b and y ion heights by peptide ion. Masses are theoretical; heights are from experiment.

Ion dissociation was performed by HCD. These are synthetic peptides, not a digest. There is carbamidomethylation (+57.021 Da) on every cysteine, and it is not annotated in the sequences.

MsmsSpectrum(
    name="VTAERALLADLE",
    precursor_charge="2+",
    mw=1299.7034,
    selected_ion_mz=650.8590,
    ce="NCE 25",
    peak_mz=[148.06,201.12,261.14,272.16,371.22,376.17,427.76,447.21,463.28,520.79,557.30,560.29,577.33,673.38,741.43,854.51,900.51,925.55,1029.56,1040.57,1100.59,1153.66,1201.64],
    intensity=[310,240,430,20,20,160,120,160,70,810,40,100,120,20,330,410,20,430,30,1000,120,210,40],
    annotation=["y1","b2","y2","b3","b7^2","y3","b8^2","y4","b9^2","b10^2","b5","y5","b11^2","y6","b7","b8","y8","b9","y9","b10","y10","b11","y11"]
)

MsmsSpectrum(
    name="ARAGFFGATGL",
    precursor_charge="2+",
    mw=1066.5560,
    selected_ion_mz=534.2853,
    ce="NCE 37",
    peak_mz=[132.10,189.12,228.15,290.17,325.67,354.18,356.20,440.23,503.27,650.34,707.36,778.40,879.45,936.47],
    intensity=[610,860,80,230,20,60,60,50,340,360,1000,740,280,310],
    annotation=["y1","y2","b2","y3","b6^2","b7^2","b4","b9^2","b5","b6","b7","b8","b9","b10"]
)

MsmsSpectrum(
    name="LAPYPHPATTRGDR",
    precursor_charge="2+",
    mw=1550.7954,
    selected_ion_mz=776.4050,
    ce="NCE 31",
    peak_mz=[175.12,554.29,684.34,719.86,776.41,873.45,1107.57,1377.69],
    intensity=[70,70,120,20,1000,20,10,40],
    annotation=["y1","y10^2","y12^2","y13^2","b7","y8","y10","b13"]
)

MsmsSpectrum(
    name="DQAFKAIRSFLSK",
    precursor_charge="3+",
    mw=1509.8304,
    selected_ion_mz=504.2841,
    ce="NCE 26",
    peak_mz=[147.11,234.14,244.09,315.13,425.76,461.28,462.20,465.76,525.33,581.33,582.81,598.86,634.38,639.35,682.87,921.55],
    intensity=[90,60,360,110,10,100,10,20,130,10,30,300,1000,60,120,10],
    annotation=["y1","y2","b2","b3","y7^2","y8^2","b4","b8^2","y9^2","y5","b10^2","y10^2","y11^2","b11^2","b12^2","y8"]
)

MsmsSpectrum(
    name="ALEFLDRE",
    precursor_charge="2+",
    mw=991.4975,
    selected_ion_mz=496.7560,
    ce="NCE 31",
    peak_mz=[185.13,266.64,304.16,314.17,419.19,461.24,532.27,679.34,808.38,921.47],
    intensity=[390,20,220,80,280,10,360,850,1000,40],
    annotation=["b2","y4^2","y2","b3","y3","b4","y4","y5","y6","y7"]
)

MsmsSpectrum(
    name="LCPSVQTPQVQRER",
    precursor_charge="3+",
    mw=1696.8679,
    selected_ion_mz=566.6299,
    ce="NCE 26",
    peak_mz=[274.12,571.31,620.84,664.36,712.88,792.90],
    intensity=[120,20,10,30,1000,10],
    annotation=["b2","y9^2","y10^2","y11^2","y12^2","y13^2"]
)

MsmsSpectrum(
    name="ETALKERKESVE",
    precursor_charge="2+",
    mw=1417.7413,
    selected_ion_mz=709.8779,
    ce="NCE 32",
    peak_mz=[148.06,231.10,247.13,302.13,334.16,414.73,415.22,463.20,478.78,502.77,543.30,559.31,586.82,591.30,594.83,636.35,645.36,672.36,747.40,828.46,876.44,956.55,1004.54,1085.59,1117.62,1172.63,1188.66,1271.70],
    intensity=[120,150,120,450,30,10,60,20,70,150,270,320,290,70,470,1000,560,70,250,60,440,90,550,80,220,30,190,20],
    annotation=["y1","b2","y2","b3","y3","b7^2","b4","y4","b8^2","y8^2","b9^2","y9^2","b10^2","y5","y10^2","b11^2","y11^2","b6","y6","b7","y7","b8","y8","b9","y9","b10","y10","b11"]
)

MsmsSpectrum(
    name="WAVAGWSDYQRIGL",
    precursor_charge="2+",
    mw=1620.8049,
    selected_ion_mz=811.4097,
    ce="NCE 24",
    peak_mz=[132.10,189.12,258.12,302.21,357.19,428.23,458.31,485.25,569.29,586.37,597.80,633.32,660.81,671.33,682.85,717.35,718.37,745.86,749.43,758.36,864.46,873.39,951.49,1036.45,1137.57,1164.51,1194.59,1265.63,1320.61,1364.70,1435.73],
    intensity=[40,50,1000,70,640,280,220,110,60,110,60,70,190,180,250,280,60,200,160,60,260,50,750,40,330,60,900,900,50,260,80],
    annotation=["y1","y2","b2","y3","b3","b4","y4","b5","y9^2","y5","y10^2","y11^2","b11^2","b6","y12^2","b12^2","y13^2","b13^2","y6","b7","y7","b8","y8","b9","y9","b10","y10","y11","b11","y12","y13"]
)

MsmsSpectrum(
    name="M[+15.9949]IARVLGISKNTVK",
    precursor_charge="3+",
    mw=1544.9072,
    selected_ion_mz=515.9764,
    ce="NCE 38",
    peak_mz=[147.11,244.64,246.18,261.13,294.17,295.19,332.16,338.70,347.23,350.71,379.22,395.25,423.76,461.27,480.30,488.26,529.83,543.33,587.33,589.37,600.35,607.88,643.40,650.87,676.40,699.94,700.42,757.44,789.48,846.50,870.52,957.55,959.59,1058.66,1085.65],
    intensity=[1000,470,310,100,160,50,30,250,370,20,100,50,90,430,50,290,20,20,320,190,70,50,610,30,720,160,190,440,100,230,100,60,40,20,10],
    annotation=["y1","b4^2","y2","b2","b5^2","y5^2","b3","y6^2","y3","b6^2","b7^2","y7^2","y8^2","y4","y9^2","b4","y10^2","b10^2","b5","y5","b11^2","y11^2","y12^2","b12^2","y6","y13^2","b6","b7","y7","y8","b8","b9","y9","y10","b10"]
)

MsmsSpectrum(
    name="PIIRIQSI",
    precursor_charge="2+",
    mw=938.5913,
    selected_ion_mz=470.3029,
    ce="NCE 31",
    peak_mz=[132.10,211.14,219.13,240.67,347.19,361.24,404.76,480.33,593.41,616.38,721.47,729.46,808.50,842.55],
    intensity=[80,170,100,30,10,90,40,80,50,160,150,1000,80,500],
    annotation=["y1","b2","y2","b4^2","y3","b6^2","b7^2","b4","b5","y5","b6","y6","b7","y7"]
)

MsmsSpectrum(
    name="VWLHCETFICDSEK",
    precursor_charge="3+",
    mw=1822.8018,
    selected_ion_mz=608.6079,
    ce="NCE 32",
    peak_mz=[147.11,276.16,286.15,363.19,376.17,463.71,478.21,536.30,638.24,696.33,713.29,751.33,769.83,825.37,862.87,898.40,926.42,999.45,1073.49,1128.49,1288.52],
    intensity=[380,60,170,300,80,70,210,130,1000,50,450,670,190,140,220,290,240,140,170,110,260],
    annotation=["y1","y2","b2","y3","y6^2","b7^2","y4","b4","y5","b5","y11^2","y6","y12^2","b6","y13^2","y7","b7","y8","b8","y9","y10"]
)

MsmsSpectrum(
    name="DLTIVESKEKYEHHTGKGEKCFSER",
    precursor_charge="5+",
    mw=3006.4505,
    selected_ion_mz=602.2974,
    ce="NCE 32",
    peak_mz=[175.12,229.12,304.16,330.17,349.65,391.19,413.70,443.25,479.23,506.73,524.92,538.26,567.93,570.78,599.29,622.28,649.81,664.98,698.29,708.00,718.34,750.70,779.71,786.87,822.72,824.07,826.39,851.39,855.74,932.92,996.97,1012.45,1197.57],
    intensity=[417,1000,42,333,125,146,104,42,271,125,250,312,42,146,333,146,458,146,333,188,333,146,542,146,542,62,83,62,979,83,83,83,42],
    annotation=["y1","b2","y2","b3","y5^2","y3","y6^2","b4","y12^3","y8^2","y13^3","y4","y14^3","y9^2","y10^2","y15^3","y11^2","y16^3","y5","y17^3","y12^2","y18^3","y19^3","y13^2","y20^3","b21^3","y6","y14^2","y21^3","y15^2","y16^2","y8","y10"]
)

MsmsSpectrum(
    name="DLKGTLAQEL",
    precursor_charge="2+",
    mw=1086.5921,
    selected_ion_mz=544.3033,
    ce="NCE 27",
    peak_mz=[132.10,229.12,261.14,314.69,350.21,357.21,389.20,414.23,460.24,478.76,515.28,573.32,628.37,699.40,731.39,827.46,859.49,956.50],
    intensity=[684,211,438,18,333,70,193,544,105,386,246,35,719,895,35,1000,246,562],
    annotation=["y1","b2","y2","b6^2","b7^2","b3","y3","b4","y4","b9^2","b5","y5","b6","b7","y7","b8","y8","b9"]
)